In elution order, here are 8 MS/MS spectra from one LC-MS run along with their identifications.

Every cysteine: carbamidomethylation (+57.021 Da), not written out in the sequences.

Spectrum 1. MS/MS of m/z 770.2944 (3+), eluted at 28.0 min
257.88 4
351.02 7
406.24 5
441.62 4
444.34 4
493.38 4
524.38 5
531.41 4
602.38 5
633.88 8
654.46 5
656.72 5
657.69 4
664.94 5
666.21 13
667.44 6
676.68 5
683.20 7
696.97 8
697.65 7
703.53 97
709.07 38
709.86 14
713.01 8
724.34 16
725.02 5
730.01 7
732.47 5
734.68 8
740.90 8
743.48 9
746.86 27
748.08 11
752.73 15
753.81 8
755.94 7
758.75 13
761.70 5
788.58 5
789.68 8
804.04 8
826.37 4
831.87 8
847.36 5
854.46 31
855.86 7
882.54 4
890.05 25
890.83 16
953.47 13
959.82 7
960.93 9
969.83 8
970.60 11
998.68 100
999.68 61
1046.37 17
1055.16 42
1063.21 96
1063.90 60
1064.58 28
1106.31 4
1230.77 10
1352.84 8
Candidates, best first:
* ALEGCATCFCEDHCHGPCK 99%
Chemical formula: C91H137N29O32S5; Calculated mass: 2307.8588 Da; Backbone bonds with an ion: 8 of 18
Labelled peaks:
257.88 4 unknown
351.02 7 unknown
406.24 5 unknown
441.62 4 unknown
444.34 4 unknown
493.38 4 unknown
524.38 5 unknown
531.41 4 b(5)
602.38 5 b(6)
633.88 8 unknown
654.46 5 unknown
656.72 5 unknown
657.69 4 unknown
664.94 5 unknown
666.21 13 y(16)+++
667.44 6 unknown
676.68 5 unknown
683.20 7 unknown
696.97 8 unknown
697.65 7 unknown
703.53 97 b(7)
709.07 38 y(17)+++
709.86 14 unknown
713.01 8 unknown
724.34 16 unknown
725.02 5 unknown
730.01 7 unknown
732.47 5 unknown
734.68 8 unknown
740.90 8 unknown
743.48 9 unknown
746.86 27 y(18)+++
748.08 11 unknown
752.73 15 unknown
753.81 8 unknown
755.94 7 unknown
758.75 13 unknown
761.70 5 unknown
788.58 5 unknown
789.68 8 unknown
804.04 8 y(12)++
826.37 4 unknown
831.87 8 unknown
847.36 5 b(14)-H2O++
854.46 31 y(13)++
855.86 7 unknown
882.54 4 unknown
890.05 25 y(14)++
890.83 16 unknown
953.47 13 b(16)++
959.82 7 unknown
960.93 9 y(15)-H2O++
969.83 8 y(15)++
970.60 11 unknown
998.68 100 y(16)++
999.68 61 unknown
1046.37 17 unknown
1055.16 42 unknown
1063.21 96 y(17)++
1063.90 60 unknown
1064.58 28 unknown
1106.31 4 unknown
1230.77 10 unknown
1352.84 8 unknown

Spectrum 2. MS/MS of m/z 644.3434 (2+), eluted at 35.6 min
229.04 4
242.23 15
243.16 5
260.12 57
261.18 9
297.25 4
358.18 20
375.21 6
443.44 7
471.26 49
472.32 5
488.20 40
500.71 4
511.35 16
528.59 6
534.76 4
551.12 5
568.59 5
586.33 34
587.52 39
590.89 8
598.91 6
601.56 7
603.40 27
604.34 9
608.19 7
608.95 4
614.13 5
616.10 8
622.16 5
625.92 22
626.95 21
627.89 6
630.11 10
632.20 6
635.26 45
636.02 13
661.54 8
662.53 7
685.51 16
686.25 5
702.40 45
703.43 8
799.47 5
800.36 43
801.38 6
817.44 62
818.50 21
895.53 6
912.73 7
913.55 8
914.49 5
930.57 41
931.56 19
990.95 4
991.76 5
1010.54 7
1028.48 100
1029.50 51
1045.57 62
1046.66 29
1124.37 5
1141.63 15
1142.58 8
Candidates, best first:
* GGKDIDVDIDIK 99%
Chemical formula: C55H94N14O21; Calculated mass: 1286.6718 Da; Backbone bonds with an ion: 10 of 11
Labelled peaks:
229.04 4 unknown
242.23 15 y(2)-H2O
243.16 5 unknown
260.12 57 y(2)
261.18 9 unknown
297.25 4 unknown
358.18 20 b(4)
375.21 6 y(3)
443.44 7 unknown
471.26 49 b(5)
472.32 5 b(5) isotope
488.20 40 y(4)
500.71 4 unknown
511.35 16 unknown
528.59 6 unknown
534.76 4 unknown
551.12 5 unknown
568.59 5 unknown
586.33 34 b(6)
587.52 39 y(10)++
590.89 8 unknown
598.91 6 unknown
601.56 7 unknown
603.40 27 y(5)
604.34 9 y(5) isotope
608.19 7 unknown
608.95 4 unknown
614.13 5 unknown
616.10 8 unknown
622.16 5 unknown
625.92 22 unknown
626.95 21 unknown
627.89 6 unknown
630.11 10 unknown
632.20 6 unknown
635.26 45 p-H2O++
636.02 13 unknown
661.54 8 unknown
662.53 7 unknown
685.51 16 b(7)
686.25 5 unknown
702.40 45 y(6)
703.43 8 y(6) isotope
799.47 5 y(7)-H2O
800.36 43 b(8)
801.38 6 b(8) isotope
817.44 62 y(7)
818.50 21 y(7) isotope
895.53 6 b(9)-H2O
912.73 7 unknown
913.55 8 b(9)
914.49 5 b(9) isotope
930.57 41 y(8)
931.56 19 y(8) isotope
990.95 4 unknown
991.76 5 unknown
1010.54 7 b(10)-H2O
1028.48 100 b(10)
1029.50 51 b(10) isotope
1045.57 62 y(9)
1046.66 29 y(9) isotope
1124.37 5 unknown
1141.63 15 b(11)
1142.58 8 b(11) isotope

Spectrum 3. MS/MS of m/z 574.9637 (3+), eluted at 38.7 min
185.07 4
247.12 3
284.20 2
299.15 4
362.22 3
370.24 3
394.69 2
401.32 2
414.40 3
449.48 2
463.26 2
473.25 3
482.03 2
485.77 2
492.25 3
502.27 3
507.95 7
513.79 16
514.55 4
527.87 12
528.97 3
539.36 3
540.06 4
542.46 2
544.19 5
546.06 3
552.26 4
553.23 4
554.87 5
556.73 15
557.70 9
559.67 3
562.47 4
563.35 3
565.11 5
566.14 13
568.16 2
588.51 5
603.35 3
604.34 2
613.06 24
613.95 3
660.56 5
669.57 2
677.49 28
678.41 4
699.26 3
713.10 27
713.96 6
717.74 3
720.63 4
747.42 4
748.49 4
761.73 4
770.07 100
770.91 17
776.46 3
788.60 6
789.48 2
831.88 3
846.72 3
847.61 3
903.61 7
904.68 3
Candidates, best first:
* ALNAEAVVQSHADLER 90%
Chemical formula: C72H119N23O26; Calculated mass: 1721.8697 Da; Backbone bonds with an ion: 6 of 15
Labelled peaks:
185.07 4 b(2)
247.12 3 unknown
284.20 2 unknown
299.15 4 b(3)
362.22 3 unknown
370.24 3 b(4)
394.69 2 unknown
401.32 2 unknown
414.40 3 unknown
449.48 2 unknown
463.26 2 unknown
473.25 3 unknown
482.03 2 unknown
485.77 2 unknown
492.25 3 unknown
502.27 3 unknown
507.95 7 unknown
513.79 16 y(14)+++
514.55 4 unknown
527.87 12 y(9)++
528.97 3 unknown
539.36 3 unknown
540.06 4 unknown
542.46 2 unknown
544.19 5 unknown
546.06 3 unknown
552.26 4 unknown
553.23 4 unknown
554.87 5 unknown
556.73 15 unknown
557.70 9 unknown
559.67 3 unknown
562.47 4 unknown
563.35 3 unknown
565.11 5 unknown
566.14 13 unknown
568.16 2 unknown
588.51 5 unknown
603.35 3 y(5)
604.34 2 unknown
613.06 24 y(11)++
613.95 3 unknown
660.56 5 unknown
669.57 2 unknown
677.49 28 y(12)++
678.41 4 unknown
699.26 3 unknown
713.10 27 y(13)++
713.96 6 unknown
717.74 3 unknown
720.63 4 unknown
747.42 4 unknown
748.49 4 unknown
761.73 4 unknown
770.07 100 y(14)++
770.91 17 unknown
776.46 3 unknown
788.60 6 unknown
789.48 2 unknown
831.88 3 unknown
846.72 3 unknown
847.61 3 unknown
903.61 7 unknown
904.68 3 unknown

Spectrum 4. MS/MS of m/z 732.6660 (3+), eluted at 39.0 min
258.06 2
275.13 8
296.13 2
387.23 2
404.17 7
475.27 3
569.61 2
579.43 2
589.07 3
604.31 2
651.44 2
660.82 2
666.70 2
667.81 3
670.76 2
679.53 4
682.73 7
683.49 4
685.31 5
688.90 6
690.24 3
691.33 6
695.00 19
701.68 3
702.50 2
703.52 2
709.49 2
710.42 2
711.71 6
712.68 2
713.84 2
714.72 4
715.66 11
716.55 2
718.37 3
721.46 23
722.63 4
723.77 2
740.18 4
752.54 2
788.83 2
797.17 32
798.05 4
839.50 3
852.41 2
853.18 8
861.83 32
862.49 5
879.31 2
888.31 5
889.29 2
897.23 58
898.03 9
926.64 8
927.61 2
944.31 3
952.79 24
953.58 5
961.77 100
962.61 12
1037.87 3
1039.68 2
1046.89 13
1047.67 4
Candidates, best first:
* NCEAENGGGMHISSTYTVLR 99%
Chemical formula: C89H142N28O33S2; Calculated mass: 2194.9736 Da; Backbone bonds with an ion: 12 of 19
Labelled peaks:
258.06 2 unknown
275.13 8 b(2)
296.13 2 unknown
387.23 2 unknown
404.17 7 b(3)
475.27 3 b(4)
569.61 2 unknown
579.43 2 b(11)++
589.07 3 y(10)++
604.31 2 b(5)
651.44 2 y(5)
660.82 2 unknown
666.70 2 unknown
667.81 3 unknown
670.76 2 unknown
679.53 4 b(13)++
682.73 7 unknown
683.49 4 unknown
685.31 5 unknown
688.90 6 unknown
690.24 3 unknown
691.33 6 unknown
695.00 19 y(19)+++
701.68 3 unknown
702.50 2 unknown
703.52 2 unknown
709.49 2 unknown
710.42 2 unknown
711.71 6 unknown
712.68 2 unknown
713.84 2 unknown
714.72 4 unknown
715.66 11 unknown
716.55 2 unknown
718.37 3 b(6)
721.46 23 unknown
722.63 4 unknown
723.77 2 unknown
740.18 4 unknown
752.54 2 y(6)
788.83 2 unknown
797.17 32 y(15)++
798.05 4 unknown
839.50 3 y(7)
852.41 2 unknown
853.18 8 unknown
861.83 32 y(16)++
862.49 5 unknown
879.31 2 unknown
888.31 5 unknown
889.29 2 unknown
897.23 58 y(17)++
898.03 9 unknown
926.64 8 y(8)
927.61 2 y(8) isotope
944.31 3 unknown
952.79 24 y(18)-H2O++ or y(18)-NH3++
953.58 5 unknown
961.77 100 y(18)++
962.61 12 unknown
1037.87 3 unknown
1039.68 2 y(9)
1046.89 13 unknown
1047.67 4 unknown

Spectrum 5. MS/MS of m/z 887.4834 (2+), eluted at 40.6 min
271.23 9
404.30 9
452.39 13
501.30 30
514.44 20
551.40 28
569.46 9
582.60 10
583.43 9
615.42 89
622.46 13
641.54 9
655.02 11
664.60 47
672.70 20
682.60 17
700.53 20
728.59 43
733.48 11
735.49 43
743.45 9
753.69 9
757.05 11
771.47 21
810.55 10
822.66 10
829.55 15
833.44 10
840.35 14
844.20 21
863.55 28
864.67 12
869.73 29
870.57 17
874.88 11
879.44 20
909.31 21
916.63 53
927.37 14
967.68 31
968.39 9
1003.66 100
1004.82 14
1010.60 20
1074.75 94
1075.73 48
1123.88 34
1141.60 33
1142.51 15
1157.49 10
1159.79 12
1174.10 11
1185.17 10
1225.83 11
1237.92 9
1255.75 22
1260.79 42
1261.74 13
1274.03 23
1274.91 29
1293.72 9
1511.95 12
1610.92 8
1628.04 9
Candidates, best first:
* VEATLSVASSTINPSAVK 99%
Chemical formula: C76H132N20O28; Calculated mass: 1772.9520 Da; Backbone bonds with an ion: 10 of 17
Labelled peaks:
271.23 9 unknown
404.30 9 y(4)
452.39 13 unknown
501.30 30 y(5)
514.44 20 b(5)
551.40 28 unknown
569.46 9 unknown
582.60 10 unknown
583.43 9 unknown
615.42 89 y(6)
622.46 13 unknown
641.54 9 unknown
655.02 11 unknown
664.60 47 unknown
672.70 20 unknown
682.60 17 b(7)-H2O
700.53 20 b(7)
728.59 43 y(7)
733.48 11 unknown
735.49 43 unknown
743.45 9 a(8)
753.69 9 unknown
757.05 11 unknown
771.47 21 b(8)
810.55 10 unknown
822.66 10 unknown
829.55 15 y(8)
833.44 10 unknown
840.35 14 unknown
844.20 21 unknown
863.55 28 unknown
864.67 12 unknown
869.73 29 unknown
870.57 17 unknown
874.88 11 unknown
879.44 20 unknown
909.31 21 unknown
916.63 53 y(9)
927.37 14 unknown
967.68 31 unknown
968.39 9 unknown
1003.66 100 y(10)
1004.82 14 y(10) isotope
1010.60 20 unknown
1074.75 94 y(11)
1075.73 48 y(11) isotope
1123.88 34 unknown
1141.60 33 unknown
1142.51 15 unknown
1157.49 10 unknown
1159.79 12 b(12)
1174.10 11 unknown
1185.17 10 unknown
1225.83 11 unknown
1237.92 9 unknown
1255.75 22 b(13)-H2O
1260.79 42 y(13)
1261.74 13 y(13) isotope
1274.03 23 unknown
1274.91 29 unknown
1293.72 9 unknown
1511.95 12 b(16)-NH3
1610.92 8 b(17)-NH3
1628.04 9 b(17)

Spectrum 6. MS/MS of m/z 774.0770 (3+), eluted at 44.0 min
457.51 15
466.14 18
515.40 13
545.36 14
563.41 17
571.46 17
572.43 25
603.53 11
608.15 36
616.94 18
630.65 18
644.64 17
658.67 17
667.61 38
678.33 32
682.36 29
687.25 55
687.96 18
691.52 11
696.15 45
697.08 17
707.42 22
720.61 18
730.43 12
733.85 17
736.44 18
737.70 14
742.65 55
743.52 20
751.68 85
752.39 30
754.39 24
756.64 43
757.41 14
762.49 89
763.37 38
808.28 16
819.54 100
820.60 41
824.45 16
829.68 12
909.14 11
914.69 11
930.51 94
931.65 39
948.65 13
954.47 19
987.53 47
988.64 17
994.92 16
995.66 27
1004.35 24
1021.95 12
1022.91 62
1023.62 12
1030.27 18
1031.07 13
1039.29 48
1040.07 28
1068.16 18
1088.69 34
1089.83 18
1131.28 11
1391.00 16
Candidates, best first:
* KFTTEVIPTGSATGPNGVTFAPK 90%
Chemical formula: C105H166N26O33; Calculated mass: 2319.2111 Da; Backbone bonds with an ion: 8 of 22
Labelled peaks:
457.51 15 unknown
466.14 18 unknown
515.40 13 unknown
545.36 14 unknown
563.41 17 y(5)
571.46 17 unknown
572.43 25 unknown
603.53 11 unknown
608.15 36 unknown
616.94 18 b(12)++
630.65 18 unknown
644.64 17 unknown
658.67 17 unknown
667.61 38 b(13)++
678.33 32 unknown
682.36 29 unknown
687.25 55 unknown
687.96 18 unknown
691.52 11 unknown
696.15 45 b(14)++
697.08 17 unknown
707.42 22 unknown
720.61 18 unknown
730.43 12 unknown
733.85 17 unknown
736.44 18 unknown
737.70 14 unknown
742.65 55 unknown
743.52 20 unknown
751.68 85 y(16)++
752.39 30 unknown
754.39 24 unknown
756.64 43 unknown
757.41 14 unknown
762.49 89 unknown
763.37 38 unknown
808.28 16 y(17)++
819.54 100 b(7)
820.60 41 b(7) isotope
824.45 16 unknown
829.68 12 unknown
909.14 11 unknown
914.69 11 unknown
930.51 94 y(9)
931.65 39 y(9) isotope
948.65 13 unknown
954.47 19 unknown
987.53 47 y(10)
988.64 17 y(10) isotope
994.92 16 unknown
995.66 27 unknown
1004.35 24 unknown
1021.95 12 unknown
1022.91 62 y(21)++
1023.62 12 unknown
1030.27 18 b(21)-H2O++
1031.07 13 unknown
1039.29 48 b(21)++
1040.07 28 unknown
1068.16 18 unknown
1088.69 34 y(11)
1089.83 18 y(11) isotope
1131.28 11 unknown
1391.00 16 unknown

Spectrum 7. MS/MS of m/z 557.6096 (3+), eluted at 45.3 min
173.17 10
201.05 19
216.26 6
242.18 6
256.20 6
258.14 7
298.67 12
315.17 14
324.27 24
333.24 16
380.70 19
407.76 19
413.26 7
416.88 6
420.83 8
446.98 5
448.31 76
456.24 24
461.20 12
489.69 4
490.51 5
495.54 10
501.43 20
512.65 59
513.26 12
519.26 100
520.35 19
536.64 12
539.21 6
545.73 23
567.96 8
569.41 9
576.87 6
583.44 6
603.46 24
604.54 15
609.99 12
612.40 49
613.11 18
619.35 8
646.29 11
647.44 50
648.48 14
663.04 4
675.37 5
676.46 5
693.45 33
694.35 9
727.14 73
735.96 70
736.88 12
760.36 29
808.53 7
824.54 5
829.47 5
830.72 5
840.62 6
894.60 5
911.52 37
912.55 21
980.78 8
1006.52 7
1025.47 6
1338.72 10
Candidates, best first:
* SLGASNYFALQADTGR 99%
Chemical formula: C72H111N21O25; Calculated mass: 1669.8060 Da; Backbone bonds with an ion: 9 of 15
Labelled peaks:
173.17 10 a(2)
201.05 19 b(2)
216.26 6 unknown
242.18 6 unknown
256.20 6 unknown
258.14 7 b(3)
298.67 12 unknown
315.17 14 y(3)-H2O
324.27 24 y(6)++
333.24 16 y(3)
380.70 19 y(7)++
407.76 19 unknown
413.26 7 unknown
416.88 6 unknown
420.83 8 b(8)++
446.98 5 unknown
448.31 76 y(4)
456.24 24 b(9)++
461.20 12 unknown
489.69 4 y(9)++
490.51 5 unknown
495.54 10 unknown
501.43 20 y(5)-H2O
512.65 59 b(10)++
513.26 12 unknown
519.26 100 y(5)
520.35 19 y(5) isotope
536.64 12 unknown
539.21 6 unknown
545.73 23 unknown
567.96 8 b(11)-H2O++
569.41 9 unknown
576.87 6 b(11)++
583.44 6 unknown
603.46 24 b(12)-H2O++
604.54 15 unknown
609.99 12 unknown
612.40 49 b(12)++
613.11 18 unknown
619.35 8 y(11)-H2O++
646.29 11 unknown
647.44 50 y(6)
648.48 14 y(6) isotope
663.04 4 y(12)-H2O++
675.37 5 b(7)-H2O
676.46 5 unknown
693.45 33 b(7)
694.35 9 b(7) isotope
727.14 73 y(14)-H2O++
735.96 70 y(14)++
736.88 12 unknown
760.36 29 y(7)
808.53 7 unknown
824.54 5 unknown
829.47 5 unknown
830.72 5 unknown
840.62 6 b(8)
894.60 5 unknown
911.52 37 b(9)
912.55 21 b(9) isotope
980.78 8 unknown
1006.52 7 b(10)-H2O
1025.47 6 unknown
1338.72 10 b(13)

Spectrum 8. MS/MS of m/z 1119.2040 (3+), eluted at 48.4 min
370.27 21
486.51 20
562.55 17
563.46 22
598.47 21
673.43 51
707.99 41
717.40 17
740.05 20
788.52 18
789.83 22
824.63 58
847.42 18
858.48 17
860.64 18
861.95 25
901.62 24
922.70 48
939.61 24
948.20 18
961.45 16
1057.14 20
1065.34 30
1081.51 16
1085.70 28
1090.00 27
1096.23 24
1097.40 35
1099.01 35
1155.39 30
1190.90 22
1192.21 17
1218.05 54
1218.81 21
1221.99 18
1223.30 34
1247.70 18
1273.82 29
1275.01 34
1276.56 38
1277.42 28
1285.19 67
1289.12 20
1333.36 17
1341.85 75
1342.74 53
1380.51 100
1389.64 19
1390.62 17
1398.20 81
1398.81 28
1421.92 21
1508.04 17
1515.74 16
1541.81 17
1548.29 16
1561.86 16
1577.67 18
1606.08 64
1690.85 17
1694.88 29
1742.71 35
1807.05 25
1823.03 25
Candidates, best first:
* IHYIAPNIYCCGAGTSADTENSTALISSQLK 90%
Chemical formula: C143H227N39O50S2; Calculated mass: 3354.5860 Da; Backbone bonds with an ion: 9 of 30
Labelled peaks:
370.27 21 y(3)-H2O
486.51 20 unknown
562.55 17 y(5)
563.46 22 unknown
598.47 21 b(5)
673.43 51 unknown
707.99 41 unknown
717.40 17 unknown
740.05 20 unknown
788.52 18 y(7)
789.83 22 y(15)++
824.63 58 unknown
847.42 18 unknown
858.48 17 unknown
860.64 18 unknown
861.95 25 unknown
901.62 24 unknown
922.70 48 b(8)
939.61 24 unknown
948.20 18 unknown
961.45 16 unknown
1057.14 20 unknown
1065.34 30 unknown
1081.51 16 y(30)+++
1085.70 28 b(9)
1090.00 27 unknown
1096.23 24 unknown
1097.40 35 unknown
1099.01 35 unknown
1155.39 30 b(21)++
1190.90 22 unknown
1192.21 17 unknown
1218.05 54 y(23)++
1218.81 21 unknown
1221.99 18 unknown
1223.30 34 unknown
1247.70 18 unknown
1273.82 29 unknown
1275.01 34 unknown
1276.56 38 unknown
1277.42 28 unknown
1285.19 67 unknown
1289.12 20 unknown
1333.36 17 unknown
1341.85 75 unknown
1342.74 53 unknown
1380.51 100 unknown
1389.64 19 unknown
1390.62 17 unknown
1398.20 81 unknown
1398.81 28 unknown
1421.92 21 unknown
1508.04 17 unknown
1515.74 16 b(13)-H2O
1541.81 17 unknown
1548.29 16 unknown
1561.86 16 unknown
1577.67 18 y(15)
1606.08 64 unknown
1690.85 17 unknown
1694.88 29 unknown
1742.71 35 unknown
1807.05 25 unknown
1823.03 25 y(18)

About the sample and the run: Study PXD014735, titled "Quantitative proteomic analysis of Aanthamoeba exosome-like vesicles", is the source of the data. This one is from Acanthamoeba castellanii. Sample details: strain: ATCC 30010; material: extracellular vesicles from culture supernatant; medium: PYG medium (proteose peptone yeast extract glucose); extract: exosome-like vesicle protein, trypsin digest, desalted. Peptides were produced with trypsin as the protease. The fragmentation method was CID, and the measurements were made on LTQ Orbitrap. MS2 resolution: low (0.5 m/z tolerance).